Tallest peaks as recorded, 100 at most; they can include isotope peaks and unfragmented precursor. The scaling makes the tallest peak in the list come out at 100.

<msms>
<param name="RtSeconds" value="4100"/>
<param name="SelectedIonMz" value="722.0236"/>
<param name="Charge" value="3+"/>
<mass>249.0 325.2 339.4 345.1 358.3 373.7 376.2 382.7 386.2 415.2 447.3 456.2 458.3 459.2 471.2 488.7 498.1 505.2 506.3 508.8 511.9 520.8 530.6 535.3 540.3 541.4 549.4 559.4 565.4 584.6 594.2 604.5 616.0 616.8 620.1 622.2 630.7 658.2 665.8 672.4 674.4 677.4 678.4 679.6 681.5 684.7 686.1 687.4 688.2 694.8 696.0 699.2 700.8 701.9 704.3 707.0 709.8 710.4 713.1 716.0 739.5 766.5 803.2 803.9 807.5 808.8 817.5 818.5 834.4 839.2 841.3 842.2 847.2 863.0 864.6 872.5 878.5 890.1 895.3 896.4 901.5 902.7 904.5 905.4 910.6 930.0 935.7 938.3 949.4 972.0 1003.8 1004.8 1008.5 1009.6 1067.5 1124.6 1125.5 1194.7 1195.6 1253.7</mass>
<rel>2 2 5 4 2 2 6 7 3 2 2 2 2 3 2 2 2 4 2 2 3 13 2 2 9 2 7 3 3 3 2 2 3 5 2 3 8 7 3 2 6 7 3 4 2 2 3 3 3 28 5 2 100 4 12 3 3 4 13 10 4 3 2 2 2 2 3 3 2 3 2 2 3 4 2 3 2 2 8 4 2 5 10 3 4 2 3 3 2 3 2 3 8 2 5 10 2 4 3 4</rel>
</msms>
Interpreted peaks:
559.4	y5
817.5	y7
904.5	y8
1067.5	y9
1124.6	y10
1253.7	y11
700.8	y12²⁺
386.2	b2
540.3	b4
677.4	b5
520.8	b8²⁺
674.4	b11²⁺
716.0	p-H2O³⁺
678.4	b5 M+1
905.4	y8 M+1
1125.5	y10 M+1
Candidates, best first:
* [+229.1629]-GVPGHSM[+15.9949]EGYSEEASLLR | high
Mods: a TMT 6/10/11-plex tag on the N-terminus and oxidation on M7 | Chemical formula: C89[13C]4H147N24[15N]O32S | Theoretical neutral mass: 2163.0469 Da | Precursor error: +0.9 ppm | Intensity explained: 39% | Cleavages seen: 10 of 17 | Protein match: Synaptopodin (SYNPO, Q8N3V7) | Organism: Homo sapiens | Measured neutral mass: 2163.049 Da | Stretches of unproven order: G1-V2, P3-G4, A14-R18

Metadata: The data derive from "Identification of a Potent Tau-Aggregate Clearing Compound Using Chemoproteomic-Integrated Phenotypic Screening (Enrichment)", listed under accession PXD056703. The specimen is from Homo sapiens. Conditions of this sample: strain: SH-SY5Y; material: cell lysate; extract: streptavidin enrichment of probe-labelled proteins. Cleaved with trypsin. The instrument in this experiment was Orbitrap Fusion Lumos; ions were fragmented by CID. Expect fragment mass errors of up to 0.5 m/z.